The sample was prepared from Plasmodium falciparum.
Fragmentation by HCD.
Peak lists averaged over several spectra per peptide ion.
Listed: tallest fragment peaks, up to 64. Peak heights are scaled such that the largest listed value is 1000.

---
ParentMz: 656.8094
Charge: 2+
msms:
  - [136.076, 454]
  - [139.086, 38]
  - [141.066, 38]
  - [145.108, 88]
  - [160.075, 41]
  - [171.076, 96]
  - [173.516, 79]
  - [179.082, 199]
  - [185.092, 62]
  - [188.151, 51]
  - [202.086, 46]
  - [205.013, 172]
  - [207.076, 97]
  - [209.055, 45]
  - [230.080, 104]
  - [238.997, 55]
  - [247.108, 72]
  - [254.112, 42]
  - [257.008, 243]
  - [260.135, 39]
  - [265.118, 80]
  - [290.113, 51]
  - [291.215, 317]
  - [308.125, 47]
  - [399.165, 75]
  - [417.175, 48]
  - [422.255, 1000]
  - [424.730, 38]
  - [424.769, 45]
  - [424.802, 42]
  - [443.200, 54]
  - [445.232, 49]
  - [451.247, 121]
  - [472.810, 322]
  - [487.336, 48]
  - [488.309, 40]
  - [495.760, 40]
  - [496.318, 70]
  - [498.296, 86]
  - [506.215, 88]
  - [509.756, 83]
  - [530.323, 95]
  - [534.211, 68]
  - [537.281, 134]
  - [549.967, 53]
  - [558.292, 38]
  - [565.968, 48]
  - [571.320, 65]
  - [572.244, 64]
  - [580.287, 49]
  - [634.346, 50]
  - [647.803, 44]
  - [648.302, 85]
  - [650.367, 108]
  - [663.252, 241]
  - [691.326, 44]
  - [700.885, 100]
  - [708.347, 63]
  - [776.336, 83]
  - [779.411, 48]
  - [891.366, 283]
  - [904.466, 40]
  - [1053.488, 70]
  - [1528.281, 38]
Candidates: {"[+144.1021]-DNC[+57.0215]ELDMK[+144.1021]": 0.99}
Modified residues: an iTRAQ 4-plex tag on the N-terminus, carbamidomethylation on C3 and an iTRAQ 4-plex tag on K8; Explained intensity: 40%; Protein's organism: Plasmodium falciparum
Peak identities: 291.22 (y1) | 422.26 (y2) | 537.28 (y3) | 650.37 (y4) | 779.41 (y5) | 1053.49 (y7) | 260.14 (b1) | 534.21 (b3) | 663.25 (b4) | 776.34 (b5) | 891.37 (b6) | 506.22 (a3) | 647.80 (precursor-H2O^2) | 648.30 (precursor-NH3^2) | 145.11 (tag ion)